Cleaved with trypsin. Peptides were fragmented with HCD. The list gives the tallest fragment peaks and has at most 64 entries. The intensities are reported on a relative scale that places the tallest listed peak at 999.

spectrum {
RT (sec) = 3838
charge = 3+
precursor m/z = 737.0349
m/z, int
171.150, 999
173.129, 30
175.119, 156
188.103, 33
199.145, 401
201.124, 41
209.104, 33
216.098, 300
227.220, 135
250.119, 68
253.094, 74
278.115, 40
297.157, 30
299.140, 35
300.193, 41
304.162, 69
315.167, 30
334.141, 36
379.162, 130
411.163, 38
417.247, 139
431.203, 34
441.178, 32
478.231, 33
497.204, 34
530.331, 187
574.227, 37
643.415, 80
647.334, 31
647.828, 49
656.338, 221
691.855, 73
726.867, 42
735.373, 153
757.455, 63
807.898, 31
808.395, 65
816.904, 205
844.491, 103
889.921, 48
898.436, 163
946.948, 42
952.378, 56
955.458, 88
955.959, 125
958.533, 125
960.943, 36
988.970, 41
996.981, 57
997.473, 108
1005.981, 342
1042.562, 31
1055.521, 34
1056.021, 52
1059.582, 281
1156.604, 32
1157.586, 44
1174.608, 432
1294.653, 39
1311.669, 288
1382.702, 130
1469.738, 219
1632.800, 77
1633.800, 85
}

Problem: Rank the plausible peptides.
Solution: VVTNYYSAHDTNSNLLIER (high)

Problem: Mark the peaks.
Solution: 171.150 [a2], 173.129 [internal VT-CO], 175.119 [y1], 188.103 [internal TN-CO], 199.145 [b2], 201.124 [internal VT], 209.104 [internal AH], 216.098 [internal TN], 250.119 [internal NY-CO], 253.094 [internal HD], 278.115 [internal NY], 297.157 [internal VTN-H2O], 300.193 [b3], 304.162 [y2], 315.167 [internal VTN], 379.162 [internal TNY], 411.163 [internal SAHD], 417.247 [y3], 441.178 [internal NYY], 478.231 [internal VTNY], 530.331 [y4], 643.415 [y5], 647.334 [y11-H2O++], 647.828 [y11-NH3++], 656.338 [y11++], 691.855 [y12++], 735.373 [y13++], 757.455 [y6], 807.898 [y14-H2O++], 808.395 [y14-NH3++], 816.904 [y14++], 844.491 [y7], 889.921 [y15-NH3++], 898.436 [b8], 946.948 [y16-NH3++], 955.458 [y16++], 955.959 [y16++ iso1], 958.533 [y8], 996.981 [y17-H2O++], 997.473 [y17-NH3++], 1005.981 [y17++], 1042.562 [y9-NH3], 1055.521 [y18++], 1056.021 [y18++ iso1], 1059.582 [y9], 1156.604 [y10-H2O], 1157.586 [y10-NH3], 1174.608 [y10], 1294.653 [y11-NH3], 1311.669 [y11], 1382.702 [y12], 1469.738 [y13], 1632.800 [y14], 1633.800 [y14 iso1]

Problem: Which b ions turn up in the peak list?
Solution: b2, b3 and b8.